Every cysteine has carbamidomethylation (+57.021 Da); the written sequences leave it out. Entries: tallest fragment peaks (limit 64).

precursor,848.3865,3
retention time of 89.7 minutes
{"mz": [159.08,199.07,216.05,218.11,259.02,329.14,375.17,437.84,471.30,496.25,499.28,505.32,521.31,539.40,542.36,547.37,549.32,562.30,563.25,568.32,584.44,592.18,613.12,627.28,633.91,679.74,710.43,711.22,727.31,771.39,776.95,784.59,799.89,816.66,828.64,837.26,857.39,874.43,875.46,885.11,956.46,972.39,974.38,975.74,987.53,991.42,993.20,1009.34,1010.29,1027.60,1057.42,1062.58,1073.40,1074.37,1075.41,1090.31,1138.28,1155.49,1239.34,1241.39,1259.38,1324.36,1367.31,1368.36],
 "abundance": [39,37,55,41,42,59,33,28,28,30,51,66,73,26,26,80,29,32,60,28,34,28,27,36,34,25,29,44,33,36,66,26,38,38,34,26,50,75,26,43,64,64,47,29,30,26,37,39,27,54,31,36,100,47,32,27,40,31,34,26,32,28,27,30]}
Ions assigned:
159.08 imm(W)
199.07 b2-NH3
216.05 b2
218.11 y2
329.14 b3
496.25 b5-NH3
547.37 y5
584.44 b6
633.91 b13-H2O^2+
710.43 y6
816.66 y13^2+
857.39 y7
972.39 y8
1073.40 y9
1074.37 y9 M+1
1155.49 b12
1259.38 y10
Putative IDs:
#1 TNLLAAAAGENEEWTDM[+15.9949]YPTMAK	0.80
#2 TNLLAAAAGENEEWTDMYPTM[+15.9949]AK	0.20
These differ only in where the modification sits.
Protein: Rubredoxin (HMPREF0389_01209, D6GSX2)
Species: Filifactor alocis
Observed mass: 2542.138 Da

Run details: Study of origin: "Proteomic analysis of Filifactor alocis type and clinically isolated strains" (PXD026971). Taxonomy: Filifactor alocis. The sample: material: cells; medium: fastidious anaerobe agar; time: 3 days; extract: tryptic digest (PreOmics iST). Proteolysis was carried out with trypsin. Data were collected with HCD fragmentation on Orbitrap Fusion. Low-resolution MS/MS; allow 0.5 m/z on fragment masses.